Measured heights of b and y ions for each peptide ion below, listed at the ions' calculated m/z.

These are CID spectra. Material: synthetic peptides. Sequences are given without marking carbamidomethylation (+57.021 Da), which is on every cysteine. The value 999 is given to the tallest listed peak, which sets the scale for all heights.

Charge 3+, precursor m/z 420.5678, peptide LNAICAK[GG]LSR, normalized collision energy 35
175.12	40	y1
228.13	180	b2
262.15	150	y2
299.17	100	b3
309.19	130	y4++
344.71	140	y5++
375.24	250	y3
412.26	100	b4
424.72	130	y6++
443.23	20	b7++
481.27	260	y7++
499.78	10	b8++
516.78	999	y8++
543.29	10	b9++
572.29	20	b5
573.81	400	y9++
617.37	50	y4
643.32	20	b6
688.41	30	y5
848.44	30	y6

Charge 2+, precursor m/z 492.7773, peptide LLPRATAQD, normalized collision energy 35
227.18	290	b2
262.10	40	y2
333.14	50	y3
379.69	979	y7++
426.26	370	b8++
434.19	30	y4
436.24	20	y8++
480.33	30	b4
551.37	20	b5
652.41	80	b6
723.45	80	b7
758.38	999	y7
851.51	30	b8

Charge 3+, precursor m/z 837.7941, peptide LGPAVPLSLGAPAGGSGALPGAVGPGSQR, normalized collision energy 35
339.20	10	b4
390.21	40	y3
438.27	280	b5
447.23	20	y4
463.25	230	y10++
519.79	60	y11++
544.28	190	y5
583.82	20	y13++
601.31	460	y6
627.33	10	y14++
648.41	60	b7
684.35	20	y16++
700.37	120	y7
735.44	30	b8
768.40	140	y18++
771.41	60	y8
803.92	20	y19++
828.43	230	y9
848.52	90	b9
905.55	40	b10
925.48	999	y10
932.49	30	y22++
976.58	230	b11
1037.56	210	y24++
1038.57	110	y11
1109.61	10	y12
1122.61	10	y26++
1144.67	40	b13
1166.63	20	y13
1201.69	10	b14
1345.75	10	b16
1473.81	80	b18
1586.89	210	b19

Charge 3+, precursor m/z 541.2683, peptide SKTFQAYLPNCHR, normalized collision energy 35
175.12	70	y1
216.13	90	b2
296.66	10	b5++
312.18	30	y2
317.18	40	b3
342.16	639	y5++
398.70	170	y6++
413.71	50	b7++
464.25	60	b4
470.25	90	b8++
472.21	70	y3
480.23	40	y7++
515.75	90	y8++
518.78	90	b9++
575.80	20	b10++
579.78	40	y9++
586.25	110	y4
592.31	50	b5
653.31	180	y10++
655.81	140	b11++
663.35	100	b6
683.30	999	y5
703.84	430	y11++
724.34	150	b12++
767.88	20	y12++
796.39	100	y6
826.41	220	b7
939.49	200	b8
959.45	30	y7
1030.49	20	y8

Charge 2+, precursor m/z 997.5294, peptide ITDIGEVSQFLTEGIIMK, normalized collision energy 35
330.17	30	b3
391.24	180	y3
443.25	50	b4
500.27	40	b5
504.32	30	y4
561.34	120	y5
590.33	20	y10++
629.31	120	b6
633.84	20	y11++
683.38	80	y12++
690.39	120	y6
728.38	260	b7
747.90	20	y13++
776.41	50	y14++
791.43	300	y7
815.41	190	b8
832.95	280	y15++
890.46	200	y16++
904.52	290	y8
940.99	50	y17++
943.47	230	b9
1051.59	559	y9
1090.54	190	b10
1179.64	500	y10
1203.63	150	b11
1266.68	999	y11
1304.67	40	b12
1365.74	619	y12
1433.72	120	b13
1490.74	60	b14
1494.79	160	y13
1551.81	390	y14
1603.82	180	b15
1664.89	20	y15
1716.91	70	b16
1779.92	30	y16
1847.95	70	b17

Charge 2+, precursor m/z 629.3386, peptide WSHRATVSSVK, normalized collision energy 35
246.18	50	y2
333.21	50	y3
370.19	10	b6++
411.18	20	b3
420.25	170	y4
463.24	60	b8++
492.78	130	y9++
506.75	190	b9++
519.31	70	y5
536.30	60	y10++
556.29	150	b10++
567.28	80	b4
620.36	999	y6
638.32	20	b5
691.40	50	y7
739.36	60	b6
838.43	160	b7
847.50	50	y8
925.46	40	b8
984.56	30	y9
1012.50	80	b9
1111.56	290	b10

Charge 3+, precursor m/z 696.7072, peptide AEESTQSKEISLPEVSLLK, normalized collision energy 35
393.24	170	y7++
449.78	40	y8++
460.31	30	y4
493.30	10	y9++
495.72	50	b9++
549.84	20	y10++
552.26	120	b10++
559.38	30	y5
595.78	200	b11++
614.36	10	y11++
646.27	30	b6
652.32	310	b12++
678.41	60	y12++
688.42	90	y6
721.93	20	y13++
733.30	10	b7
765.37	10	b14++
785.48	999	y7
814.90	30	b15++
858.42	20	b16++
861.39	10	b8
880.00	40	y16++
898.56	60	y8
914.96	20	b17++
944.52	80	y17++
971.50	30	b18++
985.59	170	y9
990.44	70	b9
1098.68	10	y10
1103.52	30	b10
1190.55	50	b11
1303.64	70	b12

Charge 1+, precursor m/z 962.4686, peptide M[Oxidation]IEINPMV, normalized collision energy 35
346.18	130	y3
390.17	250	b3
460.22	300	y4
503.25	200	b4
573.31	60	y5
617.30	999	b5
702.35	70	y6
714.35	90	b6
815.43	10	y7
845.39	559	b7

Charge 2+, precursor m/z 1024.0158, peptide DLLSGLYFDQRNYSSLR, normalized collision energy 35
375.24	10	y3
462.27	30	y4
486.26	20	b5
599.34	30	b6
625.33	30	y5
739.37	70	y6
762.40	30	b7
781.39	10	y12++
809.90	30	y13++
836.90	10	b14++
853.42	40	y14++
895.47	10	y7
909.47	40	b8
966.50	999	y16++
1308.66	20	b11
1422.70	10	b12
1585.76	20	b13
1872.91	30	b16

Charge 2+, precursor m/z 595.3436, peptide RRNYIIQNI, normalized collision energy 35
246.14	151	y2
295.66	75	b4++
313.21	151	b2
352.20	151	b5++
374.20	170	y3
408.75	320	b6++
427.25	132	b3
472.77	999	b7++
487.29	132	y4
517.29	38	y8++
703.40	151	b5
763.43	38	y6
816.48	189	b6
877.48	38	y7
944.54	75	b7
1033.58	75	y8

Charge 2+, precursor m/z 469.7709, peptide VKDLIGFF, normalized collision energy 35
166.09	333	y1
228.17	133	b2
313.15	200	y2
370.18	533	y3
387.23	133	b7++
456.28	400	b4
483.26	400	y4
569.37	999	b5
626.39	133	b6
711.37	200	y6
773.46	466	b7

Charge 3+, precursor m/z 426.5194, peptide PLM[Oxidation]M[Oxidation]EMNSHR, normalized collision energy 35
175.12	83	y1
211.14	139	b2
257.13	28	y4++
312.18	166	y2
322.65	83	y5++
399.21	943	y3
460.69	28	y7++
505.21	28	b4
513.25	444	y4
534.21	999	y8++
552.22	55	b9++
590.75	500	y9++
634.26	222	b5
765.30	55	b6

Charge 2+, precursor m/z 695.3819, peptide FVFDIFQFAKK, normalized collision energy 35
247.14	80	b2
275.21	10	y2
346.24	30	y3
394.21	20	b3
441.27	60	y7++
493.31	90	y4
498.78	40	y8++
509.24	90	b4
572.31	999	y9++
621.37	200	y5
622.32	210	b5
768.44	370	y6
769.39	90	b6
881.52	130	y7
897.45	30	b7
996.55	160	y8
1044.52	20	b8
1115.56	70	b9
1143.62	430	y9
1242.69	20	y10
1243.65	30	b10